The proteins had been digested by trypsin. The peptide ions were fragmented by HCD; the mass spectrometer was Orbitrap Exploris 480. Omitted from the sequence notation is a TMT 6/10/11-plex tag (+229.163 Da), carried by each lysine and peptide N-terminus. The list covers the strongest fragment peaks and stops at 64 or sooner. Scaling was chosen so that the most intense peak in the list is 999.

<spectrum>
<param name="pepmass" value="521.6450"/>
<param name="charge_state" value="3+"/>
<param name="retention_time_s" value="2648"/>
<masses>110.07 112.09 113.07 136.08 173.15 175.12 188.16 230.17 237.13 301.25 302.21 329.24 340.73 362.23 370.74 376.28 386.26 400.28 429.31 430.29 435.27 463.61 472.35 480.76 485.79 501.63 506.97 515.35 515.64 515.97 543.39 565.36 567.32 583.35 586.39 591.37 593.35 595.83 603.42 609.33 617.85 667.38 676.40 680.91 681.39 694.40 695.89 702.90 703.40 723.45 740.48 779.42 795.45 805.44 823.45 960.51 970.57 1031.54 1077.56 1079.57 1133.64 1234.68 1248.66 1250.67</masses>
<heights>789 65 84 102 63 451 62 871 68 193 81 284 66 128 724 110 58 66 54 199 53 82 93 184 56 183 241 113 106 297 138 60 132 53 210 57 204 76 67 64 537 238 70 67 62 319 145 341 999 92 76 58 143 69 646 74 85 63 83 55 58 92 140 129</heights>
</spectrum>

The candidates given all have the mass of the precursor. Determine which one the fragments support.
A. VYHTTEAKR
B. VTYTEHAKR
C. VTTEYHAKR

B, i.e. VTYTEHAKR.

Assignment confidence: 99%
Assignments: y1 at 175.12; y3 at 603.42; y3++ at 302.21; y4 at 740.48; y4++ at 370.74; y5++ at 435.27; y6 at 970.57; y6++ at 485.79; y7 at 1133.64; y7++ at 567.32; y8 at 1234.68; y8++ at 617.85; b1 at 329.24; b2 at 430.29; b3 at 593.35; b4 at 694.40; b5 at 823.45; b6 at 960.51; b6++ at 480.76; b7 at 1031.54; y2-NH3 at 515.35; y3-NH3 at 586.39; y4-NH3 at 723.45; y4-NH3++ at 362.23; y8-NH3++ at 609.33; b4-H2O at 676.40; b5-H2O at 805.44; a1 at 301.25; a3 at 565.36; a5 at 795.45; precursor-H2O+++ at 515.64; precursor-NH3+++ at 515.97; int(AK) at 429.31; immonium H at 110.07; immonium R-NH3 at 112.09; immonium Y at 136.08; intact tag at 230.17